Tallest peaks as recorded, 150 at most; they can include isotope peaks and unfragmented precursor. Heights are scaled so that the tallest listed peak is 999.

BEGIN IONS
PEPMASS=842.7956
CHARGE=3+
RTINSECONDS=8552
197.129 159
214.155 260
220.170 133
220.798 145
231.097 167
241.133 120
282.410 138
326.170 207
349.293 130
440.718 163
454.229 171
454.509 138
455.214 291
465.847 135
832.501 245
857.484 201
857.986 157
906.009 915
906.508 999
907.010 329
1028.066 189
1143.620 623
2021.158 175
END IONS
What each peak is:
214.16  a(2)
231.10  TE internal
326.17  b(3)-NH3
454.23  b(4)-H2O
455.21  b(4)-NH3
832.50  y(7)
857.48  y(16) 2+
857.99  y(16) 2+ isotope
906.01  y(17) 2+
906.51  y(17) 2+ isotope
907.01  y(17) 2+ 2nd isotope
1028.07  y(19) 2+
Proposed sequence: QLTEMLPGILNQLGADSLTSLRR
Certainty: 60%

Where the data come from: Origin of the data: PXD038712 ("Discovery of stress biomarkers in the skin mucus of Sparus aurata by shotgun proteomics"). Origin (species): Sparus aurata. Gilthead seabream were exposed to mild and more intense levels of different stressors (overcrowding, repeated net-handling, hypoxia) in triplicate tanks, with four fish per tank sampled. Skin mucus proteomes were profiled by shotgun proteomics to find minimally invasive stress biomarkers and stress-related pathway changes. Sample conditions: material: skin mucus; treatment: hypoxia. The proteins underwent trypsin digestion. Measurements were performed with Q Exactive as the instrument.